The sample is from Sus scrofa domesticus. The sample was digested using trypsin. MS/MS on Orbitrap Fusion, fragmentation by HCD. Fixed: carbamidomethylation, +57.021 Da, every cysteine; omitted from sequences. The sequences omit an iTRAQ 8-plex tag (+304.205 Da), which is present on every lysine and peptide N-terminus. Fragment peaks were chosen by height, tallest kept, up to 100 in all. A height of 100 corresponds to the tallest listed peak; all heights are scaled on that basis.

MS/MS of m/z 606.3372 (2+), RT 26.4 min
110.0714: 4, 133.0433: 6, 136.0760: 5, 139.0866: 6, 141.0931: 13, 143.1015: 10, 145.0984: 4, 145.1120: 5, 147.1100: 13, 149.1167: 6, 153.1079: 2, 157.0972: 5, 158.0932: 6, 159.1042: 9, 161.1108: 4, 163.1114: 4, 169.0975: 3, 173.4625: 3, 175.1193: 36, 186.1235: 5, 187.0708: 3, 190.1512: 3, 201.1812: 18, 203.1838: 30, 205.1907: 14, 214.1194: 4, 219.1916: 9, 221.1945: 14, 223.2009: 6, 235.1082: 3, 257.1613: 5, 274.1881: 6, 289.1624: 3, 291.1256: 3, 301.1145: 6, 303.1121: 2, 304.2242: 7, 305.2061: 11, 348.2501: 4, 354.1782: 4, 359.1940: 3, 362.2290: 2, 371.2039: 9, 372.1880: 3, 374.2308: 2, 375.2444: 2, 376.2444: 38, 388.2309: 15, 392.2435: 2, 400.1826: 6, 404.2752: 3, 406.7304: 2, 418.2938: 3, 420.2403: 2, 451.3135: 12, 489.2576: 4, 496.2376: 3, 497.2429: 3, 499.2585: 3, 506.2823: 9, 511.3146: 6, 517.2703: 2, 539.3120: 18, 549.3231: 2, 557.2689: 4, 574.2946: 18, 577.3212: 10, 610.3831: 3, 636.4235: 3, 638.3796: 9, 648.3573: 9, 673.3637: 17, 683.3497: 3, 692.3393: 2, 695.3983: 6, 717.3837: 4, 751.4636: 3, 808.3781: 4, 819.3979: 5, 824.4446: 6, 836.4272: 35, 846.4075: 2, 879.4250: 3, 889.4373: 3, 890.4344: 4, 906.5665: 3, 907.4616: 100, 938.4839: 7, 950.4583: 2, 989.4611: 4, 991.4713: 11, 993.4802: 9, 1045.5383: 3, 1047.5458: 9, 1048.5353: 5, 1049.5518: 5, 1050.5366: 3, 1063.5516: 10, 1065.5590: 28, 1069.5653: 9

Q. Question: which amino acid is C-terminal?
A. R, that is, arginine.

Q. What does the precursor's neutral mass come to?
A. Using (m/z − 1.00728) × 2, the mass is 1210.660 Da.

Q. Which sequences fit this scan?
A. AYVGENVR - 99%

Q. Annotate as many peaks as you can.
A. immonium Y at 136.0760 | y1-NH3 at 158.0932 | y1 at 175.1193 | y2-NH3 at 257.1613 | y2 at 274.1881 | int. GEN at 301.1145 | a1 at 348.2501 | y3-NH3 at 371.2039 | b1 at 376.2444 | y3 at 388.2309 | int. VGEN at 400.1826 | y4-H2O at 499.2585 | a2 at 511.3146 | y4 at 517.2703 | b2 at 539.3120 | y5-NH3 at 557.2689 | y5 at 574.2946 | a3 at 610.3831 | b3 at 638.3796 | y6 at 673.3637 | b4 at 695.3983 | y7-NH3 at 819.3979 | b5 at 824.4446 | y7 at 836.4272 | b6 at 938.4839

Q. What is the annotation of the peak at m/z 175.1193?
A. The ion at m/z 175.1193 is y1, corresponding to the last residue (R), charge 1+.

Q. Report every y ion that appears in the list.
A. y1, y2, y3, y4, y5, y6 and y7.

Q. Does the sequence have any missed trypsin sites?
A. No missed cleavages.